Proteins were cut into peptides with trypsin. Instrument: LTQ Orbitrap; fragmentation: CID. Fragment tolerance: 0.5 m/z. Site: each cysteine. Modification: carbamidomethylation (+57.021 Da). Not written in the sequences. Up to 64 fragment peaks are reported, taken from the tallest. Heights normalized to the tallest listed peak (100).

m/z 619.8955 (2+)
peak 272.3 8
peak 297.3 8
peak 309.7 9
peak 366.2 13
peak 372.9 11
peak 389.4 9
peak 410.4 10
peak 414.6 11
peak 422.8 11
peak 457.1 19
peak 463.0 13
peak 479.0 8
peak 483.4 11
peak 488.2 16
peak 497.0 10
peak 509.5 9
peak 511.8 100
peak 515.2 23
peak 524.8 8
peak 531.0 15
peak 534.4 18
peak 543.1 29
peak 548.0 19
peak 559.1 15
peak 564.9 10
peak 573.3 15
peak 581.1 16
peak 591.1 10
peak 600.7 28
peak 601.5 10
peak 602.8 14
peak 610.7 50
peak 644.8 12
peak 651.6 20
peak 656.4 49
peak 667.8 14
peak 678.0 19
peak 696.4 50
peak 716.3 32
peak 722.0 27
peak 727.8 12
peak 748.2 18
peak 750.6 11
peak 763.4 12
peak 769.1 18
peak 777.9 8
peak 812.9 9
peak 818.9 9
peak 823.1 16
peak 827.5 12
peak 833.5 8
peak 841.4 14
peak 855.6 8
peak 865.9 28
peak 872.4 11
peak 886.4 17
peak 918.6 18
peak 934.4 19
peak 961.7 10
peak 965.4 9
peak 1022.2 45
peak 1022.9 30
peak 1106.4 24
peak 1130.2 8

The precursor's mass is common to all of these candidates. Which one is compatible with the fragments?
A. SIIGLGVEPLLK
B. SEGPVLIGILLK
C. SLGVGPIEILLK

B
Matched ions (b and y): 3 for A, 9 for B and 2 for C.

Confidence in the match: confident
Fragment annotation: {"y(6)": 656.4, "y(9)": 965.4, "y(9)²⁺": 483.4, "y(10)": 1022.9, "y(10)²⁺": 511.8, "b(7)": 696.4, "precursor-H2O²⁺": 610.7}